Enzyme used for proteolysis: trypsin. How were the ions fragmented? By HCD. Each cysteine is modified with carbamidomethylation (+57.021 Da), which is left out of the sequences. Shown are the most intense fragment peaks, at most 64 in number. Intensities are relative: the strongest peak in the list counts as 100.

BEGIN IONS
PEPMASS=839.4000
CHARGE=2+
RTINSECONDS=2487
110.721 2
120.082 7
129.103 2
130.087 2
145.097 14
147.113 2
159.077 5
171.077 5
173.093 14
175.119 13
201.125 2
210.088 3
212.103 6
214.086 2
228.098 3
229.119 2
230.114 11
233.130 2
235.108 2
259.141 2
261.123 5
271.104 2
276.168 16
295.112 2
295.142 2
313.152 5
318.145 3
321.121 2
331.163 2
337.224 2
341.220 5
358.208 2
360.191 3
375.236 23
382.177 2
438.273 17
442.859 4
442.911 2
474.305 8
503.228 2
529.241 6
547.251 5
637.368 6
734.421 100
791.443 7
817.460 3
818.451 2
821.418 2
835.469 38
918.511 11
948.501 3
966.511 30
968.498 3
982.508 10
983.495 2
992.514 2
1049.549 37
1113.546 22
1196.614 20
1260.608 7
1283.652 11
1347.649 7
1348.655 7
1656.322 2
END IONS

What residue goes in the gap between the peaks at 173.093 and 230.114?
Measured gap 57.021 versus residue mass 57.021: a match to glycine (G).

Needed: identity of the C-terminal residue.
R (arginine).

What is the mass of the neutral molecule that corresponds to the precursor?
The m/z less the proton mass (1.00728), all multiplied by 2, is 1676.785 Da.

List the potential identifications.
TAGTSFM[Oxidation]MTPYVVTR
Chance of being right: 85%

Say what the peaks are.
- Imm-F, 120.082
- a2, 145.097
- internal GT, 159.077
- b2, 173.093
- y1, 175.119
- internal VT, 201.125
- b3-H2O, 212.103
- b3, 230.114
- internal PY-CO, 233.130
- internal SF, 235.108
- y2-NH3, 259.141
- internal PY, 261.123
- y2, 276.168
- internal FM[Oxidation], 295.112
- b4-H2O, 313.152
- b4, 331.163
- y3-NH3, 358.208
- internal PYV, 360.191
- y3, 375.236
- y4, 474.305
- b6-H2O, 547.251
- y5, 637.368
- y6, 734.421
- y7-H2O, 817.460
- y7-NH3, 818.451
- y7, 835.469
- y8-H2O, 948.501
- y8, 966.511
- y9-CH4SO, 1049.549
- y9, 1113.546
- y10-CH4SO, 1196.614
- y10, 1260.608
- y11-CH4SO, 1283.652
- y11, 1347.649
- y11 isotope, 1348.655

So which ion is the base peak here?
The peak at m/z 734.421 is assigned to y6, which represents the last 6 residues (PYVVTR), charge 1+.

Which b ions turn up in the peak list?
b2, b3 and b4.

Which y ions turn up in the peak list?
y1, y2, y3, y4, y5, y6, y7, y8, y9, y10 and y11.

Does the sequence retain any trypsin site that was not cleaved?
The peptide contains none.